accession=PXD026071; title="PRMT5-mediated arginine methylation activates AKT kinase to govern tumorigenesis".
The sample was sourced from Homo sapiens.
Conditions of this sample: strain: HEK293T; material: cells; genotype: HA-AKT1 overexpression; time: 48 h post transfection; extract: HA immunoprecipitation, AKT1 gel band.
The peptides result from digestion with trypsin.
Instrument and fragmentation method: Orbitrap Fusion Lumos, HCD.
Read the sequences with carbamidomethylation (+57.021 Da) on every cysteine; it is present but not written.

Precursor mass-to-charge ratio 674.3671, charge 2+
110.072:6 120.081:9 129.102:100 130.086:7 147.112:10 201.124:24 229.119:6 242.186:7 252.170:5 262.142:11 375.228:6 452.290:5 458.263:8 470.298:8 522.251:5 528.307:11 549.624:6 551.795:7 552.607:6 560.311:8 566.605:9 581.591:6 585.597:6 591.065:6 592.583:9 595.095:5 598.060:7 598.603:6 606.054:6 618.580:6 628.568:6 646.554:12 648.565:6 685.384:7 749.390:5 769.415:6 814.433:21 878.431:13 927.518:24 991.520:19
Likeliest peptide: DIKLENLM(ox)LDK, 0.50; or DLKLENLM(ox)LDK, 0.50
Leucine and isoleucine cannot be told apart here.
Measured neutral mass: 1346.720 Da
Peak annotations under the best match:
129.102: y1-H2O
130.086: y1-NH3
147.112: y1
201.124: a2
229.119: b2
262.142: y2
375.228: y3
452.290: b4-H2O
458.263: y4-CH4SO
470.298: b4
528.307: y9-CH4SO²⁺
551.795: y9-NH3²⁺
560.311: y9²⁺
749.390: y6
814.433: y7-CH4SO
878.431: y7
927.518: y8-CH4SO
991.520: y8